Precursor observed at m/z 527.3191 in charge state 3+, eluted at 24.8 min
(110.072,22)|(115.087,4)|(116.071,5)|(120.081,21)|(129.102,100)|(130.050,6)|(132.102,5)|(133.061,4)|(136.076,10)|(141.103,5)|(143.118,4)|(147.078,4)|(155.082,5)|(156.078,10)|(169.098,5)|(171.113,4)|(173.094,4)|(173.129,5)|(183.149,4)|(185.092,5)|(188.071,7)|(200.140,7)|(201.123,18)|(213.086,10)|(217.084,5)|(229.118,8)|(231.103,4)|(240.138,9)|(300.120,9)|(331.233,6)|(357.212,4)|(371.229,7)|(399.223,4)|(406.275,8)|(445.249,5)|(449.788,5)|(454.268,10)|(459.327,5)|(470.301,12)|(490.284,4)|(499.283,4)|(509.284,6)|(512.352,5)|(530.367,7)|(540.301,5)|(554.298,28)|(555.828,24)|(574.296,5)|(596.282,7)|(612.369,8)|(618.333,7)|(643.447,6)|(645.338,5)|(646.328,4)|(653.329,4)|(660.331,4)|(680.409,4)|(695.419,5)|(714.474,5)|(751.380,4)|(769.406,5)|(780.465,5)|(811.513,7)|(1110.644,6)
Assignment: VEKLPDSPALAKKAL
Estimated confidence: 0.99
Alternative assignments: n/a
Elemental formula: C72H126N18O21 | Error: +0.6 ppm | Cleavages seen: 10 of 14 | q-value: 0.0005 | Protein match: Stromal interaction molecule 1 (STIM1, Q13586) | Position in protein: 569-583 | Measured neutral mass: 1578.935 Da | Order not fixed by the main ion series: V1-E2, P5-D6, P8-A9, K13-A14
Labelled peaks: 555.828 y11^2, 201.123 a2, 470.301 b4, 454.268 internal KLPD, 300.120 internal PDS, 406.275 y8^2, 612.369 y12^2, 229.118 b2, 530.367 y5, 371.229 internal EKL, 331.233 y3, 1110.644 y11, 643.447 y6, 132.102 y1, 449.788 y9^2, 459.327 y4, 769.406 b7, 357.212 b3

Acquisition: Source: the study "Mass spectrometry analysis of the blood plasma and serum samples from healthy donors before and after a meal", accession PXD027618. Organism: Homo sapiens. The sample: material: blood serum; clinical group: healthy; extract: endogenous peptides (below 10 kDa ultrafiltrate, C18 desalted). Proteolytic digestion was not part of the sample preparation. What were the spectra measured on? Q Exactive HF.